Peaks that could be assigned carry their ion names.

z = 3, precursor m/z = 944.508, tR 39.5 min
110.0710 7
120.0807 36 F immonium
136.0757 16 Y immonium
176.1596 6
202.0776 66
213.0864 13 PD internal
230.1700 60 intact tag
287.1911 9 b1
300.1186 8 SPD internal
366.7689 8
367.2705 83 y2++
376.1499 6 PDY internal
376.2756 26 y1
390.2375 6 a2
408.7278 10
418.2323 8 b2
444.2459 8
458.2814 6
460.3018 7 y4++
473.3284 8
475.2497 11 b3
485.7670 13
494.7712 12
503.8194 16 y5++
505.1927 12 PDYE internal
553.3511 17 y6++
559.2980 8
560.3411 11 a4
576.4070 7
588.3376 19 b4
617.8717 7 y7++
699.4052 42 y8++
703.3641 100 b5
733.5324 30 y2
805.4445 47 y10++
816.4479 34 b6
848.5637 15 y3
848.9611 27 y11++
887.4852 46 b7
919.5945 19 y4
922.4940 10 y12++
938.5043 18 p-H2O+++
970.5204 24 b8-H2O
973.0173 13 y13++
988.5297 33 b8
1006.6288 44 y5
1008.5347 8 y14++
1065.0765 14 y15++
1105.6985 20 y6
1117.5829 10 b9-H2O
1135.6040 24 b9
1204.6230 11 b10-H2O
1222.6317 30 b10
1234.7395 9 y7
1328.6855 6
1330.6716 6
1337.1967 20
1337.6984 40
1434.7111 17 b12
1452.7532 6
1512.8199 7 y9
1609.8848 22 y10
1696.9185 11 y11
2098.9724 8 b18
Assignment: (+229.16)-GMGIDLATFSPDYEVSADK(+229.16)K(+229.16) (99%)
Mods: a TMT 6/10/11-plex tag on the N-terminus, a TMT 6/10/11-plex tag on K19 and a TMT 6/10/11-plex tag on K20; Theoretical neutral mass: 2830.5031 Da; Precursor neutral mass: 2830.502 Da; Stretches of unproven order: none

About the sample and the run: The sample was prepared from Chryseobacterium sp. P567. The sample: strain: WX1; material: cells; time: 24 h; medium: doxycycline degradation medium. Protein cleavage by trypsin. The instrument in this experiment was Orbitrap Exploris 480; ions were fragmented by HCD.